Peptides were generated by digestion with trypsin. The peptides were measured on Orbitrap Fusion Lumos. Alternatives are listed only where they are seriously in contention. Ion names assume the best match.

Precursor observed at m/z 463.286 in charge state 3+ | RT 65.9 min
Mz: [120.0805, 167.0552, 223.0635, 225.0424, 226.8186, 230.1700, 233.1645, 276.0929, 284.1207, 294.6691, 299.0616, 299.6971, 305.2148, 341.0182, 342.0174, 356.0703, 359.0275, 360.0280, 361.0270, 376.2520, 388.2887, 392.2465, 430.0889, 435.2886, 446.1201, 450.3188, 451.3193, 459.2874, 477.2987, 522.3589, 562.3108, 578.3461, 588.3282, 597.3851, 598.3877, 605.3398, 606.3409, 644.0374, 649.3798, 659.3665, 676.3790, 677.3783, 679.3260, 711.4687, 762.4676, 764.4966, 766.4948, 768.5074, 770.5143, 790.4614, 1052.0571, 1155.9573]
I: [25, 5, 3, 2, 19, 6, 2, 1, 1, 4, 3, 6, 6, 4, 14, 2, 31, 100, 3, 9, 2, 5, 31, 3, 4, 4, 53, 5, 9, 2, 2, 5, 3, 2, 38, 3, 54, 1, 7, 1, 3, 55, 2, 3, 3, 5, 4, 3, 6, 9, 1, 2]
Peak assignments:
y1 +K[+304.2071]	451.3193
y2 +F	598.3877
y2(2+)	299.6971
y3 +L	711.4687
b1 +[+304.2071]-A	376.2520
b2 +T	477.2987
b3 +E	606.3409
b4 +A	677.3783
b5 +L	790.4614
y4-18	764.4966
b2-18	459.2874
b3-18	588.3282
b4-18	659.3665
a3	578.3461
a4	649.3798
a5	762.4676
immonium F	120.0805
tag ion	305.2148
ID: [+304.2071]-ATEALFK[+304.2071]
Conf.: 99%
Also possible: none
PTMs: a TMTpro tag on the N-terminus and a TMTpro tag on K7 | Formula: C52[13C]14H108N10[15N]4O17 | Theoretical neutral mass: 1386.8368 Da | Bonds covered: 6 of 6 | Order not shown by the fragments: none